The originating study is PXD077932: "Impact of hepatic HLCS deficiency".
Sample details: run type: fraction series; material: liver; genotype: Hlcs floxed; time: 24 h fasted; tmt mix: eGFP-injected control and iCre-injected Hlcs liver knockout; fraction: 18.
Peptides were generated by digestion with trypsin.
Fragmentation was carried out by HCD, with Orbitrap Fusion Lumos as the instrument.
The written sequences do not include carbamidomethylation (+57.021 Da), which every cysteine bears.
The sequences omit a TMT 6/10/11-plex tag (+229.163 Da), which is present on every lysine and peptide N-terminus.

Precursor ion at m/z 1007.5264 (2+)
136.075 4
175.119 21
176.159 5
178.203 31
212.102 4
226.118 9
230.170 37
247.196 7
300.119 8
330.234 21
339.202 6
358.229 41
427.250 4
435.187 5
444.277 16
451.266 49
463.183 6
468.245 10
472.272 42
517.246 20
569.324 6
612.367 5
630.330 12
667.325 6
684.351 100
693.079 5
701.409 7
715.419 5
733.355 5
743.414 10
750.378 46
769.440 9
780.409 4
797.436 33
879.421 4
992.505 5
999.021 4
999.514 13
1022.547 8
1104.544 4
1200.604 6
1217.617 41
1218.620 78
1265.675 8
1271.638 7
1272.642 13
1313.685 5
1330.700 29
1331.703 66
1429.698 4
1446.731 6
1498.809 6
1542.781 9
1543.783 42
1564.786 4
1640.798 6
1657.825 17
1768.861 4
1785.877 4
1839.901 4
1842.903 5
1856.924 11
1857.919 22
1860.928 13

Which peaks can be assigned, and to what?
- y1 +R, 175.119
- y3 +YL, 451.266
- y6 +PSD, 750.378
- y7 +E, 879.421
- y8 +L, 992.505
- y10 +PQ, 1217.617
- y11 +I, 1330.700
- y13 +PD, 1542.781
- b1 +Q, 358.229
- b2 +N, 472.272
- b3 +P, 569.324
- b4 +D, 684.351
- b5 +I, 797.436
- b7 +PQ, 1022.547
- y6-NH3, 733.355
- y11-NH3, 1313.685
- b4-NH3, 667.325
- b5-NH3, 780.409
- a1, 330.234
- a2, 444.277
- a5, 769.440
- precursor-NH3 2+, 999.021
- internal-NP, 212.102
- internal-PQ, 226.118
- internal-PSD, 300.119
- internal-IPQ, 339.202
- internal-PSDY, 463.183
- internal-PQLE, 468.245
- immonium Y, 136.075
- intact tag, 230.170

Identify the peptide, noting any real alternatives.
QNPDIPQLEPSDYLR, probability 0.99

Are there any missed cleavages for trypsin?
Missed sites: 0.

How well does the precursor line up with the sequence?
Referenced to the computed m/z of 1007.5258, the error is +0.6 ppm.

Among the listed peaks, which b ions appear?
b1, b2, b3, b4, b5 and b7.

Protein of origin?
Peroxisomal bifunctional enzyme (Ehhadh, Q9DBM2), residues 680 to 694.